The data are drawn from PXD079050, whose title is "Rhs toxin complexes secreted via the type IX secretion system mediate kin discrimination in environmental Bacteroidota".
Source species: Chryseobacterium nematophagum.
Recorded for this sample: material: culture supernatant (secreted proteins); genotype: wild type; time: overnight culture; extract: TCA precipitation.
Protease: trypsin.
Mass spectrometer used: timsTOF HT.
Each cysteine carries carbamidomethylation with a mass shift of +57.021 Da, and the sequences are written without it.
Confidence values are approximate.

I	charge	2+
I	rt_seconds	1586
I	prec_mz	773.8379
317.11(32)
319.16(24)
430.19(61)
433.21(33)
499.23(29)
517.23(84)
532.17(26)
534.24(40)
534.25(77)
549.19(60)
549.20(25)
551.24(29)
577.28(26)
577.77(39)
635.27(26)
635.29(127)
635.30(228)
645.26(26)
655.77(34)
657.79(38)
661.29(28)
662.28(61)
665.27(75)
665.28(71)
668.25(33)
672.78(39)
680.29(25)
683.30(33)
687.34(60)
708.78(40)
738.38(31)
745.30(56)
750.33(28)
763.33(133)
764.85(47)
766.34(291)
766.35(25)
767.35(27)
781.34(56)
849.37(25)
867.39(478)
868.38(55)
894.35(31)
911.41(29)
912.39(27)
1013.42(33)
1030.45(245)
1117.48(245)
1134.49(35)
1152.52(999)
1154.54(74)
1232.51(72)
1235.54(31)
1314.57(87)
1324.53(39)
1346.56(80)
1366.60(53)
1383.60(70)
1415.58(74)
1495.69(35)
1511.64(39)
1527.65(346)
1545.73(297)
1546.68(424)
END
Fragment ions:
- 317.11: int. SND
- 430.19: b4
- 433.21: y3
- 517.23: b5
- 534.25: y4
- 635.30: y5
- 662.28: b6-H2O
- 665.27: y11-NH3++
- 680.29: b6
- 708.78: y12-NH3++
- 763.33: b7-H2O
- 766.34: y6
- 781.34: b7
- 849.37: y7-H2O
- 867.39: y7
- 912.39: b8
- 1013.42: b9
- 1030.45: y8
- 1117.48: y9
- 1232.51: y10
- 1346.56: y11
- 1415.58: y12-H2O
Proposed peptides:
1. LSNDSYTMTTEER, probability 99%
Modifications: none
Bond coverage: 9 of 12
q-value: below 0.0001
Protein's organism: Chryseobacterium nematophagum
Neutral mass: 1545.661 Da